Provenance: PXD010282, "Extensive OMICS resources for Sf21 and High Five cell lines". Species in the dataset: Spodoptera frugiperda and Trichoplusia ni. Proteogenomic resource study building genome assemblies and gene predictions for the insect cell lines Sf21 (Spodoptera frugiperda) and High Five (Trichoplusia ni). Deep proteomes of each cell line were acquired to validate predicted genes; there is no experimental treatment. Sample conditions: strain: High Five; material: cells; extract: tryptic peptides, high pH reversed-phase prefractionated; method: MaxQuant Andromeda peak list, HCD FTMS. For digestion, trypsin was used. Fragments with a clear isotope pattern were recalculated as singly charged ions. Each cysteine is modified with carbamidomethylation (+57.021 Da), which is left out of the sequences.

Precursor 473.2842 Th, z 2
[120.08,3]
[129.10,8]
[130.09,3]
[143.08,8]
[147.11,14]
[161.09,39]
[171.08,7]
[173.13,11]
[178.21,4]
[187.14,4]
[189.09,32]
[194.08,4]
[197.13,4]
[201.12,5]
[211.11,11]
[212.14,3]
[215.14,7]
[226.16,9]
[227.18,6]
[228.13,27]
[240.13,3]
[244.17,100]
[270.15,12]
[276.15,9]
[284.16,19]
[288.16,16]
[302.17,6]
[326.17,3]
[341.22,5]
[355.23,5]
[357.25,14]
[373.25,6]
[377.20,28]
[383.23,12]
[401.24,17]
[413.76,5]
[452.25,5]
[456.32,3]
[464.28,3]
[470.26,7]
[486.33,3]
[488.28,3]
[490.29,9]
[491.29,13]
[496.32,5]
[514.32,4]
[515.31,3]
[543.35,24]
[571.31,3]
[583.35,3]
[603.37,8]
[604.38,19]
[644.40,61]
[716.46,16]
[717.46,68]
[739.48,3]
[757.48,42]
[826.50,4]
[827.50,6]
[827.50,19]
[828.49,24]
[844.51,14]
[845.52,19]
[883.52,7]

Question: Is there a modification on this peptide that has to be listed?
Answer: No reportable modification.

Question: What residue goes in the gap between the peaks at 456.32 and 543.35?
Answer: Between the peaks lies a gap of 87.03, matching serine (S), for which the residue mass is 87.03.

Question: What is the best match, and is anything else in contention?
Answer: TSLTSVIPK (99%)

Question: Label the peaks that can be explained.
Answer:
129.10	y1-H2O
130.09	y1-NH3
147.11	y1
161.09	a2
171.08	b2-H2O
173.13	internal SL-CO
187.14	internal LT-CO
189.09	b2
197.13	internal LT-H2O
201.12	internal SL
215.14	internal LT
226.16	y2-H2O
244.17	y2
270.15	internal TSV-H2O
284.16	b3-H2O
288.16	internal TSV
302.17	b3
357.25	y3
401.24	internal LTSV
413.76	y8-H2O^2
456.32	y4
464.28	parent-H2O^2
543.35	y5
571.31	b6-H2O
644.40	y6
739.48	y7-H2O
757.48	y7
826.50	y8-H2O
827.50	y8-NH3
844.51	y8